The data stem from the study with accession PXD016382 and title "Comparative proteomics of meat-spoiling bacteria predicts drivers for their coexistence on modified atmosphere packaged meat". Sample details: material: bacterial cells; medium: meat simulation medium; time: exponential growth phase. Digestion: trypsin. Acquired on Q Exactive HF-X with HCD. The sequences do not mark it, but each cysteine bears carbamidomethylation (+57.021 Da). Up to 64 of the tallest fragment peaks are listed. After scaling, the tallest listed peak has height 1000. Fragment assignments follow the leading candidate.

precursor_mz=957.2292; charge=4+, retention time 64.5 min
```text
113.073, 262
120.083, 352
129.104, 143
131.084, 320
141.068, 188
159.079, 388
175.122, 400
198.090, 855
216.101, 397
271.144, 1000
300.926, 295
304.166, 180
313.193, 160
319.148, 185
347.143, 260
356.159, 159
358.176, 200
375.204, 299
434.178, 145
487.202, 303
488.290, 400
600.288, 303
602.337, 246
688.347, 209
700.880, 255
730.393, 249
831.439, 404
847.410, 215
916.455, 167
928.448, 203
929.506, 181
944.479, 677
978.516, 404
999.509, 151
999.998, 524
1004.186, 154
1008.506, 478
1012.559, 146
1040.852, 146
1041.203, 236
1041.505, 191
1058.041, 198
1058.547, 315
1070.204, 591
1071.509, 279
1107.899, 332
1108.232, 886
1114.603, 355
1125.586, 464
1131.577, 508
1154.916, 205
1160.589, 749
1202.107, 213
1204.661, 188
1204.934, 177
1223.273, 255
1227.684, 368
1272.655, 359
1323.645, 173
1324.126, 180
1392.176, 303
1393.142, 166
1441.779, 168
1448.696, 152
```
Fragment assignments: imm(F) at 120.083 | a2 at 131.084 | b2-18 at 141.068 | b2 at 159.079 | y1 at 175.122 | b3-18 at 198.090 | b3 at 216.101 | y2 at 304.166 | internal-LAQ at 313.193 | a4 at 319.148 | b4 at 347.143 | b5 at 434.178 | b6-18 at 487.202 | y4 at 488.290 | b7-18 at 600.288 | y5 at 602.337 | y11^2 at 700.880 | y6 at 730.393 | y7 at 831.439 | b17-18^2 at 847.410 | y24^3 at 928.448 | y16^2 at 944.479 | y8 at 978.516 | y17-18^2 at 999.509 | y17-17^2 at 999.998 | y17^2 at 1008.506 | y18^2 at 1058.041 | y18^2 iso1 at 1058.547 | y28^3 at 1070.204 | y29^3 at 1107.899 | y29^3 iso1 at 1108.232 | y9 at 1125.586 | y30^3 at 1131.577 | y31^3 at 1160.589 | y33^3 at 1223.273 | y10 at 1272.655 | y23^2 at 1323.645 | y24^2 at 1392.176 | y25^2 at 1448.696
Best match: GTGMSALAQILHDEGETVQGSDIDKFFFTQNALER (0.99)
Mods: none | Calculated mass: 3824.8316 Da | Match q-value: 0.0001 | Protein's organism: Brochothrix thermosphacta | Measured neutral mass: 3824.888 Da | Order not shown by the fragments: G1-T2, A8-I10, D13-T17, G20-D24, A32-L33
Likely co-fragmented peptide: GGVIM[Oxidation]DVINAEQAIIAER, 2+, precursor 958.02. Ions: y3 at 375.204 | b7 at 688.347 | y10 at 1114.603 | y11 at 1227.684 | y13 at 1441.779